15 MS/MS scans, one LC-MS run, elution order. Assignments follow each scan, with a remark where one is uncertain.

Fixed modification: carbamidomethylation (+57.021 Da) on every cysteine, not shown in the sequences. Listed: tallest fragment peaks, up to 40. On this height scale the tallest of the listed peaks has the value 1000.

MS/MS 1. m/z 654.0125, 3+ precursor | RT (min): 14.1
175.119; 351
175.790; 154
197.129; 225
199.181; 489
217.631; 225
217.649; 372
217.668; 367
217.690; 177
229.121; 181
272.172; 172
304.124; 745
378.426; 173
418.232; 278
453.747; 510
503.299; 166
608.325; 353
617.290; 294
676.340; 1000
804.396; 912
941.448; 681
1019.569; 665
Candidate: RLNSHINALHQGTQTNR - 0.90
Error: +0.5 ppm
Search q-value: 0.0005
Interpreted peaks:
175.119; 351 = y1
175.790; 154 = unknown
197.129; 225 = unknown
199.181; 489 = unknown
217.631; 225 = unknown
217.649; 372 = unknown
217.668; 367 = unknown
217.690; 177 = unknown
229.121; 181 = unknown
272.172; 172 = unknown
304.124; 745 = unknown
378.426; 173 = unknown
418.232; 278 = b7(2+)
453.747; 510 = b8(2+)
503.299; 166 = unknown
608.325; 353 = b5
617.290; 294 = unknown
676.340; 1000 = y6
804.396; 912 = y7
941.448; 681 = y8
1019.569; 665 = b9

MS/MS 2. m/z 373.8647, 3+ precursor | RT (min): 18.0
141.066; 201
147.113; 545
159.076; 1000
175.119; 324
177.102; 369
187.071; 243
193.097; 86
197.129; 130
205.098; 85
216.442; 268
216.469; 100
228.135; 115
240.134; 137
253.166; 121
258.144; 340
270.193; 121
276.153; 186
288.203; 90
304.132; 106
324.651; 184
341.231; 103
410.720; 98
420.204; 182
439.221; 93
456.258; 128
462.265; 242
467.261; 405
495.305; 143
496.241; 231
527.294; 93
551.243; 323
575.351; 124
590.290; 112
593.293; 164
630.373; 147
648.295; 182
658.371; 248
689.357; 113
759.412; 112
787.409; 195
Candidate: DALRAPGYEK - 0.99
Error: +0.2 ppm
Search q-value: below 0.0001
Interpreted peaks:
141.066; 201 = unknown
147.113; 545 = y1
159.076; 1000 = a2
175.119; 324 = unknown
177.102; 369 = unknown
187.071; 243 = b2
193.097; 86 = unknown
197.129; 130 = unknown
205.098; 85 = unknown
216.442; 268 = unknown
216.469; 100 = unknown
228.135; 115 = unknown
240.134; 137 = unknown
253.166; 121 = unknown
258.144; 340 = y2-H2O
270.193; 121 = int LR
276.153; 186 = y2
288.203; 90 = unknown
304.132; 106 = unknown
324.651; 184 = unknown
341.231; 103 = int ALR
410.720; 98 = y7(2+)
420.204; 182 = unknown
439.221; 93 = y3
456.258; 128 = b4
462.265; 242 = unknown
467.261; 405 = y8(2+)
495.305; 143 = unknown
496.241; 231 = y4
527.294; 93 = b5
551.243; 323 = unknown
575.351; 124 = unknown
590.290; 112 = unknown
593.293; 164 = y5
630.373; 147 = unknown
648.295; 182 = unknown
658.371; 248 = unknown
689.357; 113 = unknown
759.412; 112 = unknown
787.409; 195 = unknown

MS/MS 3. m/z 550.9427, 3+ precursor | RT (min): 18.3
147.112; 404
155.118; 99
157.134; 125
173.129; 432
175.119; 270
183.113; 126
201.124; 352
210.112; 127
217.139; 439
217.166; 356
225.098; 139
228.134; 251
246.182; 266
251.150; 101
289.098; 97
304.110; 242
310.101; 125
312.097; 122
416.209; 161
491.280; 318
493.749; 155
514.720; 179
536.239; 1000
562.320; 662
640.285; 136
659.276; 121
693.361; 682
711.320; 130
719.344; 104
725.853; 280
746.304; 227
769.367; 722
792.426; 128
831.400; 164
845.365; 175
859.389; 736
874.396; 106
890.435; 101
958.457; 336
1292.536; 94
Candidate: SNRKEEDVMASGTVK - 0.90
Error: +1.2 ppm
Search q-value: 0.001
Interpreted peaks:
147.112; 404 = y1
155.118; 99 = unknown
157.134; 125 = unknown
173.129; 432 = int TV-CO
175.119; 270 = unknown
183.113; 126 = int TV-H2O
201.124; 352 = int TV
210.112; 127 = unknown
217.139; 439 = unknown
217.166; 356 = unknown
225.098; 139 = unknown
228.134; 251 = unknown
246.182; 266 = y2
251.150; 101 = unknown
289.098; 97 = unknown
304.110; 242 = unknown
310.101; 125 = unknown
312.097; 122 = unknown
416.209; 161 = unknown
491.280; 318 = y5
493.749; 155 = unknown
514.720; 179 = unknown
536.239; 1000 = unknown
562.320; 662 = y6
640.285; 136 = unknown
659.276; 121 = unknown
693.361; 682 = y7
711.320; 130 = unknown
719.344; 104 = unknown
725.853; 280 = unknown
746.304; 227 = unknown
769.367; 722 = unknown
792.426; 128 = y8
831.400; 164 = a7
845.365; 175 = unknown
859.389; 736 = b7
874.396; 106 = unknown
890.435; 101 = y9-NH3
958.457; 336 = b8
1292.536; 94 = unknown

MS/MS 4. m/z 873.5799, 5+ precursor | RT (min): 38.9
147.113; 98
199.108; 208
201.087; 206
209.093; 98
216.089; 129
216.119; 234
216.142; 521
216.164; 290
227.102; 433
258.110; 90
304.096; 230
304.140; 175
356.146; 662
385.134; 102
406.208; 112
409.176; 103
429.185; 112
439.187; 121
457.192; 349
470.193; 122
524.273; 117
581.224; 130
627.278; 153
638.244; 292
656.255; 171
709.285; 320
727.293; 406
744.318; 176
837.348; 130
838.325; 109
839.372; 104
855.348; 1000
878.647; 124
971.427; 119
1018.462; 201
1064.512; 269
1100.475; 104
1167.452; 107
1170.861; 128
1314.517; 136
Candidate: EPAEGDGAQPEETPGDDNKPDETQGKPEHDEPGAWEETFK - 0.60; anything else - 0.40
Interpreted peaks:
147.113; 98 = y1
199.108; 208 = a2
201.087; 206 = int AE
209.093; 98 = b2-H2O
216.089; 129 = unknown
216.119; 234 = unknown
216.142; 521 = unknown
216.164; 290 = unknown
227.102; 433 = b2
258.110; 90 = int AEG
304.096; 230 = unknown
304.140; 175 = unknown
356.146; 662 = int PEE
385.134; 102 = int PGDD
406.208; 112 = unknown
409.176; 103 = b4-H2O
429.185; 112 = unknown
439.187; 121 = unknown
457.192; 349 = int PEET
470.193; 122 = int PAEGD
524.273; 117 = y4
581.224; 130 = b6-H2O
627.278; 153 = int PGDDNK
638.244; 292 = b7-H2O
656.255; 171 = b7
709.285; 320 = b8-H2O
727.293; 406 = b8
744.318; 176 = unknown
837.348; 130 = b9-H2O
838.325; 109 = b9-NH3
839.372; 104 = unknown
855.348; 1000 = b9
878.647; 124 = unknown
971.427; 119 = unknown
1018.462; 201 = y27(3+)
1064.512; 269 = y9
1100.475; 104 = unknown
1167.452; 107 = unknown
1170.861; 128 = unknown
1314.517; 136 = unknown

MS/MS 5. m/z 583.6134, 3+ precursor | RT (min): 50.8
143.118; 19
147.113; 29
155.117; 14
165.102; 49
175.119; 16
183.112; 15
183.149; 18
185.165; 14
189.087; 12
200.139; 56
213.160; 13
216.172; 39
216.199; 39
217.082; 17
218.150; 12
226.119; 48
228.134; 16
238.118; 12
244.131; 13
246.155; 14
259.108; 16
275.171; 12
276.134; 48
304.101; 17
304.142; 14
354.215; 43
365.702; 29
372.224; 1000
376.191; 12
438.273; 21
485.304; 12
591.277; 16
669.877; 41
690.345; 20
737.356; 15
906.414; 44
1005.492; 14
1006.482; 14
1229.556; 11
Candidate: FQFPSHVTDVSEEAR - 0.90
Error: +1.0 ppm
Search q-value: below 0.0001
Interpreted peaks:
143.118; 19 = unknown
147.113; 29 = unknown
155.117; 14 = unknown
165.102; 49 = unknown
175.119; 16 = y1
183.112; 15 = unknown
183.149; 18 = unknown
185.165; 14 = unknown
189.087; 12 = unknown
200.139; 56 = unknown
213.160; 13 = unknown
216.172; 39 = unknown
216.199; 39 = unknown
217.082; 17 = unknown
218.150; 12 = unknown
226.119; 48 = unknown
228.134; 16 = unknown
238.118; 12 = unknown
244.131; 13 = unknown
246.155; 14 = y2
259.108; 16 = b2-NH3
275.171; 12 = unknown
276.134; 48 = b2
304.101; 17 = unknown
304.142; 14 = unknown
354.215; 43 = unknown
365.702; 29 = unknown
372.224; 1000 = unknown
376.191; 12 = unknown
438.273; 21 = unknown
485.304; 12 = unknown
591.277; 16 = y5
669.877; 41 = unknown
690.345; 20 = y6
737.356; 15 = y13(2+)
906.414; 44 = y8
1005.492; 14 = y9
1006.482; 14 = unknown
1229.556; 11 = y11

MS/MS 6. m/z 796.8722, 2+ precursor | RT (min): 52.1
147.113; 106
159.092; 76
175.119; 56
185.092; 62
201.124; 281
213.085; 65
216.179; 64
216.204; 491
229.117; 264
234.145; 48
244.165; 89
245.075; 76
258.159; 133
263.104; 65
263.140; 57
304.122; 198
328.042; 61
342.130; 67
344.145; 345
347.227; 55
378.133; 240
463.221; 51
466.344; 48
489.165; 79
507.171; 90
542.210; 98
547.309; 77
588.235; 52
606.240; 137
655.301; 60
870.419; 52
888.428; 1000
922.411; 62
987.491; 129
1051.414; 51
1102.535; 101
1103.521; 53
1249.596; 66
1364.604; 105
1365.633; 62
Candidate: VEDFDVPEDAELSK - 0.99
Error: +2.8 ppm
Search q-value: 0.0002
Interpreted peaks:
147.113; 106 = y1
159.092; 76 = unknown
175.119; 56 = unknown
185.092; 62 = unknown
201.124; 281 = a2
213.085; 65 = unknown
216.179; 64 = unknown
216.204; 491 = unknown
229.117; 264 = b2
234.145; 48 = y2
244.165; 89 = unknown
245.075; 76 = int ED
258.159; 133 = unknown
263.104; 65 = int DF
263.140; 57 = unknown
304.122; 198 = unknown
328.042; 61 = unknown
342.130; 67 = int PED
344.145; 345 = b3
347.227; 55 = y3
378.133; 240 = unknown
463.221; 51 = unknown
466.344; 48 = unknown
489.165; 79 = unknown
507.171; 90 = int EDFD
542.210; 98 = int PEDAE
547.309; 77 = y5
588.235; 52 = b5-H2O
606.240; 137 = b5
655.301; 60 = unknown
870.419; 52 = y8-H2O
888.428; 1000 = y8
922.411; 62 = unknown
987.491; 129 = y9
1051.414; 51 = unknown
1102.535; 101 = y10
1103.521; 53 = unknown
1249.596; 66 = y11
1364.604; 105 = y12
1365.633; 62 = unknown

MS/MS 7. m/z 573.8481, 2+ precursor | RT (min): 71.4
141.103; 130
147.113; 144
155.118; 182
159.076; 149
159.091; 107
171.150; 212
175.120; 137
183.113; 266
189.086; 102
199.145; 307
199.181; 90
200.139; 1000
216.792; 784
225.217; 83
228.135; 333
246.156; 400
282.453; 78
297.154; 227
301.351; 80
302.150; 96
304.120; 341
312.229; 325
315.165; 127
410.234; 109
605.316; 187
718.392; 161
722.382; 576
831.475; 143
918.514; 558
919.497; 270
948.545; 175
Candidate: VVLIPYISSR - 0.90
Error: +0.7 ppm
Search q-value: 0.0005
Interpreted peaks:
141.103; 130 = unknown
147.113; 144 = unknown
155.118; 182 = unknown
159.076; 149 = unknown
159.091; 107 = unknown
171.150; 212 = a2
175.120; 137 = y1
183.113; 266 = unknown
189.086; 102 = unknown
199.145; 307 = b2
199.181; 90 = unknown
200.139; 1000 = unknown
216.792; 784 = unknown
225.217; 83 = unknown
228.135; 333 = unknown
246.156; 400 = unknown
282.453; 78 = unknown
297.154; 227 = unknown
301.351; 80 = unknown
302.150; 96 = unknown
304.120; 341 = unknown
312.229; 325 = b3
315.165; 127 = unknown
410.234; 109 = unknown
605.316; 187 = unknown
718.392; 161 = unknown
722.382; 576 = y6
831.475; 143 = unknown
918.514; 558 = unknown
919.497; 270 = unknown
948.545; 175 = y8

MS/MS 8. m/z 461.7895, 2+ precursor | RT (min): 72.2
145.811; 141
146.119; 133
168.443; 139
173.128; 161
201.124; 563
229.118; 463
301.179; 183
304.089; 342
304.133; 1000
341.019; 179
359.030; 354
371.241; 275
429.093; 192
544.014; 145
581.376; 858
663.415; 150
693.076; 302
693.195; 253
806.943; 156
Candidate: DLLPLPVR - 0.90
Error: -0.3 ppm
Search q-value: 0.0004
Interpreted peaks:
145.811; 141 = unknown
146.119; 133 = unknown
168.443; 139 = unknown
173.128; 161 = unknown
201.124; 563 = a2
229.118; 463 = b2
301.179; 183 = unknown
304.089; 342 = unknown
304.133; 1000 = unknown
341.019; 179 = unknown
359.030; 354 = unknown
371.241; 275 = y3
429.093; 192 = unknown
544.014; 145 = unknown
581.376; 858 = y5
663.415; 150 = unknown
693.076; 302 = unknown
693.195; 253 = unknown
806.943; 156 = unknown

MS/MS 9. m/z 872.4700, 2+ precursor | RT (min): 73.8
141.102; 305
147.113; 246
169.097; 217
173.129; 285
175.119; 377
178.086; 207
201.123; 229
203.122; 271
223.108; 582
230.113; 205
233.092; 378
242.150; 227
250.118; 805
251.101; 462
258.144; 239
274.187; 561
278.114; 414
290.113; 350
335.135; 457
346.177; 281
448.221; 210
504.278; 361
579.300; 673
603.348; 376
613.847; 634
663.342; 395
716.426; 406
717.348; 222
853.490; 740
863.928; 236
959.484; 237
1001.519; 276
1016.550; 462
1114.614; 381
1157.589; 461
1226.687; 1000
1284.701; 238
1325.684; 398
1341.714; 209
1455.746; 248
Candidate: MVASAAVLEQQLEQVK - 0.90
Error: +1.0 ppm
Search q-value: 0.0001
Interpreted peaks:
141.102; 305 = unknown
147.113; 246 = y1
169.097; 217 = unknown
173.129; 285 = unknown
175.119; 377 = unknown
178.086; 207 = unknown
201.123; 229 = unknown
203.122; 271 = a2
223.108; 582 = unknown
230.113; 205 = unknown
233.092; 378 = unknown
242.150; 227 = unknown
250.118; 805 = unknown
251.101; 462 = unknown
258.144; 239 = unknown
274.187; 561 = unknown
278.114; 414 = unknown
290.113; 350 = unknown
335.135; 457 = unknown
346.177; 281 = unknown
448.221; 210 = unknown
504.278; 361 = unknown
579.300; 673 = unknown
603.348; 376 = unknown
613.847; 634 = unknown
663.342; 395 = unknown
716.426; 406 = unknown
717.348; 222 = unknown
853.490; 740 = unknown
863.928; 236 = unknown
959.484; 237 = unknown
1001.519; 276 = y8
1016.550; 462 = unknown
1114.614; 381 = y9
1157.589; 461 = unknown
1226.687; 1000 = unknown
1284.701; 238 = y11
1325.684; 398 = unknown
1341.714; 209 = unknown
1455.746; 248 = unknown

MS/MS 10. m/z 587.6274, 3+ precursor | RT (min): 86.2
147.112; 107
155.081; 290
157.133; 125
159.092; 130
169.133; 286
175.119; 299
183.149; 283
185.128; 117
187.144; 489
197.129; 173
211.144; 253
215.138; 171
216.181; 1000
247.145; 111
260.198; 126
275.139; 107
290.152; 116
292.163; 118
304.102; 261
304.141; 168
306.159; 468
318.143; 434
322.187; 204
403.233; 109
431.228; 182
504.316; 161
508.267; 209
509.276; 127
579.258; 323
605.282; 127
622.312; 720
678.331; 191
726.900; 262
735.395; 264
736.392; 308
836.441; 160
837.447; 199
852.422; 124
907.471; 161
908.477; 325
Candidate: ALIQYFSPYVSADMR - 0.90
Error: +0.0 ppm
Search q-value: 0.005
Interpreted peaks:
147.112; 107 = unknown
155.081; 290 = unknown
157.133; 125 = a2
159.092; 130 = unknown
169.133; 286 = unknown
175.119; 299 = y1
183.149; 283 = unknown
185.128; 117 = b2
187.144; 489 = unknown
197.129; 173 = unknown
211.144; 253 = unknown
215.138; 171 = unknown
216.181; 1000 = unknown
247.145; 111 = unknown
260.198; 126 = unknown
275.139; 107 = unknown
290.152; 116 = unknown
292.163; 118 = unknown
304.102; 261 = unknown
304.141; 168 = unknown
306.159; 468 = y2
318.143; 434 = unknown
322.187; 204 = unknown
403.233; 109 = unknown
431.228; 182 = unknown
504.316; 161 = unknown
508.267; 209 = unknown
509.276; 127 = unknown
579.258; 323 = y5
605.282; 127 = unknown
622.312; 720 = unknown
678.331; 191 = y6
726.900; 262 = unknown
735.395; 264 = unknown
736.392; 308 = b6
836.441; 160 = unknown
837.447; 199 = unknown
852.422; 124 = unknown
907.471; 161 = unknown
908.477; 325 = unknown

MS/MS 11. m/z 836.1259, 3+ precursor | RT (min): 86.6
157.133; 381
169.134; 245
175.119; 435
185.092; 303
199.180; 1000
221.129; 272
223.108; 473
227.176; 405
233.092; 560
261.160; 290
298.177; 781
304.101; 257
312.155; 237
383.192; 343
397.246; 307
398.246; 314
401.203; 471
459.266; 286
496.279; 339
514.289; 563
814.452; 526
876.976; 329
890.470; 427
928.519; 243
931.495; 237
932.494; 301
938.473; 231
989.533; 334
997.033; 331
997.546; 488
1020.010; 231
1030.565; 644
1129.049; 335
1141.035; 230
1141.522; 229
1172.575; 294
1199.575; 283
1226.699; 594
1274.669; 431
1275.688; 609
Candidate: ALDTLIQSGPALSHLVSQTTAQVR - 0.60; anything else - 0.40
Interpreted peaks:
157.133; 381 = a2
169.134; 245 = unknown
175.119; 435 = y1
185.092; 303 = unknown
199.180; 1000 = unknown
221.129; 272 = unknown
223.108; 473 = unknown
227.176; 405 = unknown
233.092; 560 = unknown
261.160; 290 = unknown
298.177; 781 = unknown
304.101; 257 = unknown
312.155; 237 = unknown
383.192; 343 = b4-H2O
397.246; 307 = unknown
398.246; 314 = unknown
401.203; 471 = b4
459.266; 286 = unknown
496.279; 339 = b5-H2O
514.289; 563 = b5
814.452; 526 = unknown
876.976; 329 = unknown
890.470; 427 = y8
928.519; 243 = unknown
931.495; 237 = y18-H2O(2+)
932.494; 301 = unknown
938.473; 231 = unknown
989.533; 334 = y9
997.033; 331 = y19(2+)
997.546; 488 = unknown
1020.010; 231 = unknown
1030.565; 644 = unknown
1129.049; 335 = unknown
1141.035; 230 = unknown
1141.522; 229 = unknown
1172.575; 294 = unknown
1199.575; 283 = unknown
1226.699; 594 = unknown
1274.669; 431 = unknown
1275.688; 609 = unknown

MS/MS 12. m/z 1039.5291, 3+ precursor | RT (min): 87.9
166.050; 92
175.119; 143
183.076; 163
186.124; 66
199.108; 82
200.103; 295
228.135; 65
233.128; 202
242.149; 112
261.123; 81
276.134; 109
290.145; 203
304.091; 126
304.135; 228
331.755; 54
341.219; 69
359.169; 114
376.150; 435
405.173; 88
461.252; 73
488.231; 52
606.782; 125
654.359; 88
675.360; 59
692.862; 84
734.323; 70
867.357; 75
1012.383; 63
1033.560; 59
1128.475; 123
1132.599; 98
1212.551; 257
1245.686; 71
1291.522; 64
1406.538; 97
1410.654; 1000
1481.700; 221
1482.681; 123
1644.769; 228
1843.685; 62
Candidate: FQGKPFNLTVIQVYAPTPYAEEGEVYR - 0.90
Error: -0.0 ppm
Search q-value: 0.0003
Interpreted peaks:
166.050; 92 = unknown
175.119; 143 = y1
183.076; 163 = unknown
186.124; 66 = int GK
199.108; 82 = int PT
200.103; 295 = unknown
228.135; 65 = int NL
233.128; 202 = int PY-CO
242.149; 112 = int IQ
261.123; 81 = int PY
276.134; 109 = b2
290.145; 203 = unknown
304.091; 126 = unknown
304.135; 228 = unknown
331.755; 54 = unknown
341.219; 69 = int VIQ
359.169; 114 = int PFN
376.150; 435 = unknown
405.173; 88 = unknown
461.252; 73 = b4
488.231; 52 = unknown
606.782; 125 = y10(2+)
654.359; 88 = unknown
675.360; 59 = unknown
692.862; 84 = unknown
734.323; 70 = unknown
867.357; 75 = unknown
1012.383; 63 = unknown
1033.560; 59 = b9
1128.475; 123 = unknown
1132.599; 98 = b10
1212.551; 257 = y10
1245.686; 71 = b11
1291.522; 64 = unknown
1406.538; 97 = unknown
1410.654; 1000 = y12
1481.700; 221 = y13
1482.681; 123 = unknown
1644.769; 228 = y14
1843.685; 62 = unknown

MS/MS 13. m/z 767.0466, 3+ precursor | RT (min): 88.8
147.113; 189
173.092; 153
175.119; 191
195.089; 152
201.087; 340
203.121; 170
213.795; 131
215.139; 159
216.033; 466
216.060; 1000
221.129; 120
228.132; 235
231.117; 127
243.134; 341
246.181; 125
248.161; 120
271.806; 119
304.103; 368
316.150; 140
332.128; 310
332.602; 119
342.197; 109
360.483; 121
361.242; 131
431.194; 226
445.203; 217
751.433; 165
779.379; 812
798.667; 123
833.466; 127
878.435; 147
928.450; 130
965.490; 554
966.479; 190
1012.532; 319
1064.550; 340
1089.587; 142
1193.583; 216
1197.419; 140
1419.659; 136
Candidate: AEMVIEQNTDGVNFYNILTK - 0.90
Error: -1.0 ppm
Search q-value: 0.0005
Interpreted peaks:
147.113; 189 = y1
173.092; 153 = a2
175.119; 191 = unknown
195.089; 152 = unknown
201.087; 340 = b2
203.121; 170 = unknown
213.795; 131 = unknown
215.139; 159 = unknown
216.033; 466 = unknown
216.060; 1000 = unknown
221.129; 120 = unknown
228.132; 235 = unknown
231.117; 127 = unknown
243.134; 341 = unknown
246.181; 125 = unknown
248.161; 120 = y2
271.806; 119 = unknown
304.103; 368 = unknown
316.150; 140 = unknown
332.128; 310 = b3
332.602; 119 = unknown
342.197; 109 = unknown
360.483; 121 = unknown
361.242; 131 = y3
431.194; 226 = b4
445.203; 217 = unknown
751.433; 165 = y6
779.379; 812 = unknown
798.667; 123 = unknown
833.466; 127 = unknown
878.435; 147 = y15(2+)
928.450; 130 = unknown
965.490; 554 = unknown
966.479; 190 = unknown
1012.532; 319 = y8
1064.550; 340 = unknown
1089.587; 142 = unknown
1193.583; 216 = unknown
1197.419; 140 = unknown
1419.659; 136 = unknown

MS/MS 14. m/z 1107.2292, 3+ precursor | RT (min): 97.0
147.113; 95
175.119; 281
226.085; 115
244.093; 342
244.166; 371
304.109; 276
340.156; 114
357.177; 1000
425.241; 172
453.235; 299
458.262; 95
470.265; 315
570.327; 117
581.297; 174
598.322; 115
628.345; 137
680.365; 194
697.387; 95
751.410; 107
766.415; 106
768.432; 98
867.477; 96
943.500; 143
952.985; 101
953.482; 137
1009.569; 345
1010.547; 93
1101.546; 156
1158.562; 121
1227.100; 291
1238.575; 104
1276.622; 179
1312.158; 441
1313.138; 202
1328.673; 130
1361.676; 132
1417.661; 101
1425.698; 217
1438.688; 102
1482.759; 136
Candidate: QDLIQVAVAQYADTVRPEFYFNTYPSKR - 0.90
Error: -0.5 ppm
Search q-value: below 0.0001
Interpreted peaks:
147.113; 95 = unknown
175.119; 281 = y1
226.085; 115 = b2-H2O
244.093; 342 = b2
244.166; 371 = unknown
304.109; 276 = unknown
340.156; 114 = b3-NH3
357.177; 1000 = b3
425.241; 172 = unknown
453.235; 299 = b4-NH3
458.262; 95 = unknown
470.265; 315 = b4
570.327; 117 = a5
581.297; 174 = b5-NH3
598.322; 115 = b5
628.345; 137 = unknown
680.365; 194 = b6-NH3
697.387; 95 = b6
751.410; 107 = y6
766.415; 106 = unknown
768.432; 98 = b7
867.477; 96 = b8
943.500; 143 = unknown
952.985; 101 = y15(2+)
953.482; 137 = y15(2+) iso1
1009.569; 345 = unknown
1010.547; 93 = unknown
1101.546; 156 = precursor-NH3(3+)
1158.562; 121 = y9-NH3
1227.100; 291 = y20(2+)
1238.575; 104 = unknown
1276.622; 179 = y21(2+)
1312.158; 441 = y22(2+)
1313.138; 202 = unknown
1328.673; 130 = unknown
1361.676; 132 = y23(2+)
1417.661; 101 = unknown
1425.698; 217 = y24(2+)
1438.688; 102 = unknown
1482.759; 136 = unknown

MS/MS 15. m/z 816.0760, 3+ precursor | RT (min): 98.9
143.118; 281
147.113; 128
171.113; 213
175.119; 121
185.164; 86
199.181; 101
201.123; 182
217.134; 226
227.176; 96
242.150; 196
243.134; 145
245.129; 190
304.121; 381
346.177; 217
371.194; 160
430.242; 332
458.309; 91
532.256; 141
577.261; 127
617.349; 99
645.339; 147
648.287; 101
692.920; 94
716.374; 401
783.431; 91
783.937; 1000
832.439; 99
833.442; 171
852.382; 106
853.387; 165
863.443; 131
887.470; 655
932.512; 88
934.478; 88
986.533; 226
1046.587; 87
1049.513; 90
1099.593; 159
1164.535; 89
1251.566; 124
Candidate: AVLQELLEADLSDDAFPFSTHK - 0.90
Error: -0.1 ppm
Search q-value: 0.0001
Interpreted peaks:
143.118; 281 = a2
147.113; 128 = y1
171.113; 213 = b2
175.119; 121 = unknown
185.164; 86 = unknown
199.181; 101 = unknown
201.123; 182 = unknown
217.134; 226 = unknown
227.176; 96 = unknown
242.150; 196 = unknown
243.134; 145 = unknown
245.129; 190 = unknown
304.121; 381 = unknown
346.177; 217 = unknown
371.194; 160 = int LQE
430.242; 332 = unknown
458.309; 91 = unknown
532.256; 141 = unknown
577.261; 127 = unknown
617.349; 99 = unknown
645.339; 147 = unknown
648.287; 101 = unknown
692.920; 94 = unknown
716.374; 401 = y6
783.431; 91 = unknown
783.937; 1000 = unknown
832.439; 99 = unknown
833.442; 171 = unknown
852.382; 106 = unknown
853.387; 165 = unknown
863.443; 131 = y7
887.470; 655 = unknown
932.512; 88 = unknown
934.478; 88 = y8
986.533; 226 = unknown
1046.587; 87 = unknown
1049.513; 90 = y9
1099.593; 159 = unknown
1164.535; 89 = y10
1251.566; 124 = y11

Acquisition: The specimen is from Bos taurus. Experimental condition: material: anterior pituitary; treatment: high plane of nutrition; time: 21 weeks of age. Proteolytic enzyme: trypsin. Instrument used: Q Exactive HF. Fragmentation used: HCD.